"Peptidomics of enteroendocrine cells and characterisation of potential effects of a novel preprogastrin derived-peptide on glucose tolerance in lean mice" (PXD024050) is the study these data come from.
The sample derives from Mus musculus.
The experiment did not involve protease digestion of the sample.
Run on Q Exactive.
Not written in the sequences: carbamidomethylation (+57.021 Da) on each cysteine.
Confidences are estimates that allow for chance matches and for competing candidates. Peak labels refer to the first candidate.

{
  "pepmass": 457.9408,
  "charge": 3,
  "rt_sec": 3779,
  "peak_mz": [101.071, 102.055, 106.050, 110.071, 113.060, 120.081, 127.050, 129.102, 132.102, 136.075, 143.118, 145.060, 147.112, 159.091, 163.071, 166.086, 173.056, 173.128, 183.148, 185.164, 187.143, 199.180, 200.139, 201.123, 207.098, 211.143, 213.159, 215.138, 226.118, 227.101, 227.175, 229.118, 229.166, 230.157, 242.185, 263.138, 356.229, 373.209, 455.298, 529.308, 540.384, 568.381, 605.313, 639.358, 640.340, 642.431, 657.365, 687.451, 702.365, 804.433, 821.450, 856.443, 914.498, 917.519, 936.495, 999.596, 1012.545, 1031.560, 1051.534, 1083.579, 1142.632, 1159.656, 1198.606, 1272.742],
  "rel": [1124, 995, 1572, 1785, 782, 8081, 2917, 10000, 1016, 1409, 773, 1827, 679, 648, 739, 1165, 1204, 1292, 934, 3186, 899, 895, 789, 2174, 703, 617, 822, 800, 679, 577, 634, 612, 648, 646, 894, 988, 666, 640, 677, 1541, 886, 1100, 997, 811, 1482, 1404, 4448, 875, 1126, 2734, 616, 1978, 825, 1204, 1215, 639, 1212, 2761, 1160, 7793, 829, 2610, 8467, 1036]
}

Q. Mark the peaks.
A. Imm-Q (101.071) | y1 (106.050) | Imm-F (120.081) | y2-18 (145.060) | y2 (163.071) | a2 (185.164) | b2 (213.159) | int LKN (356.229) | y4 (373.209) | b4 (455.298) | y5 (529.308) | a5 (540.384) | b5 (568.381) | y6-18 (639.358) | y6-17 (640.340) | y6 (657.365) | y7 (804.433) | y8 (917.519) | y9 (1031.560) | y10-17 (1142.632) | y10 (1159.656) | y11 (1272.742)

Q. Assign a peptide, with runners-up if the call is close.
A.
* VLKNIFQRPLGS (0.99)

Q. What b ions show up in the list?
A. b2, b4 and b5.

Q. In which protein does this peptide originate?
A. Collagen alpha-3(VI) chain (Col6a3, E9PWQ3), residues 1316 to 1327.

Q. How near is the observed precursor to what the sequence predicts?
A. We calculate m/z 457.9417, so the error is -2.1 ppm.

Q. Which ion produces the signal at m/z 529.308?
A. At m/z 529.308: y5, corresponding to the last 5 residues (RPLGS), charge 1+.